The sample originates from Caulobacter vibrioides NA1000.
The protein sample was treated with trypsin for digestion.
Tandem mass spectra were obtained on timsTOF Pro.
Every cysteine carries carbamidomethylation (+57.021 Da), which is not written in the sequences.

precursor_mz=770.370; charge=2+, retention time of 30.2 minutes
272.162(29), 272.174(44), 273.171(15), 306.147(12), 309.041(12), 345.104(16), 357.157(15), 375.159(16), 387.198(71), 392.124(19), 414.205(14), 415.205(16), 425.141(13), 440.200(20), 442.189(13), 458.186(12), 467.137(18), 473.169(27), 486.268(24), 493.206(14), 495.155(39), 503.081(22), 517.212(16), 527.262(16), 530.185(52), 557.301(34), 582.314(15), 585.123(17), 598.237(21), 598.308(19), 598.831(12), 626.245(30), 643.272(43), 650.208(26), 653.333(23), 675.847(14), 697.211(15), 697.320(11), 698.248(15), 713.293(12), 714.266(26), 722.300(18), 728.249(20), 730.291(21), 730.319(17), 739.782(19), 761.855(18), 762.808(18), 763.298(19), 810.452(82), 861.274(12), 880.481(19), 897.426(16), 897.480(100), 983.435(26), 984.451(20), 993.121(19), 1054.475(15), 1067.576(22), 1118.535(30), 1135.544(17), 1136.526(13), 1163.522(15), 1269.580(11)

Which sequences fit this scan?
DGGDQGLSGPVAVDPR (confidence 0.99)

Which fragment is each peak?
{"y2": 272.174, "b4": 345.104, "y3": 387.198, "b5": 473.169, "y4": 486.268, "b6": 530.185, "y5": 557.301, "b7-NH3": 626.245, "b7": 643.272, "y14-NH3^2": 675.847, "b8": 730.291, "parent-NH3^2": 761.855, "y8": 810.452, "y9": 897.480, "b11": 983.435, "b12": 1054.475, "y11": 1067.576, "b13-H2O": 1135.544, "b13-NH3": 1136.526}

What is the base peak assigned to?
m/z 897.480: y9, the last 9 residues (SGPVAVDPR), charge 1+.

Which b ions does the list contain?
b4, b5, b6, b7, b8, b11 and b12.